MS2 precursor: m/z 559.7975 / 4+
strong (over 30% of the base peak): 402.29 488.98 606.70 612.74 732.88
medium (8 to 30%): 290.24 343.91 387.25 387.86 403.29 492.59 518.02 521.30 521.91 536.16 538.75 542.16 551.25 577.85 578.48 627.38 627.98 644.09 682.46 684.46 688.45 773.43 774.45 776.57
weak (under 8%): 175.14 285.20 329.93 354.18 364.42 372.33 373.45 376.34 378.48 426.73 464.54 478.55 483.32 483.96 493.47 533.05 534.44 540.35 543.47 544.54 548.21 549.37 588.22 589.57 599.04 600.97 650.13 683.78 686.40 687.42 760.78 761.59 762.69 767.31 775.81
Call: (+229.16)-GDFHSPIVLGRPPNTEDR
Match probability: 0.99
Close rivals: none
Elemental formula: C95[13C]4H155N28[15N]O30
Monoisotopic mass: 2235.1599 Da
Explained intensity: 53%
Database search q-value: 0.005
Protein match: Myocyte-specific enhancer factor 2A (MEF2A, Q02078)
Stretches of unproven order: G1-D2, P6-V8, L9-E16
Annotation:
mz,ion
175.14,y1+
290.24,y2+
343.91,b4++
387.25,b5++
402.29,b2+
403.29,b2+ isotope
488.98,y13+++
492.59,b7++ or y8++
521.30,y9++ or a3+
549.37,b3+
577.85,y10++
606.70,b15+++ or y16-H2O+++
612.74,y16+++
686.40,b4+
732.88,y13++
773.43,b5+
774.45,b5+ isotope

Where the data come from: The sample material stems from Homo sapiens. The sample: run type: fraction series; strain: Jurkat; material: cells; health: T-cell acute lymphoblastic leukemia cell line; time: 4 hours; tmt channels: vehicle (DMSO) x3, ALV1 1 µM, ALV2 1 µM; fraction: 12. Enzymatic digestion was performed using trypsin. Peptides were fragmented with CID and the spectra were recorded on Orbitrap Fusion Lumos. Fragment tolerance: 0.5 m/z.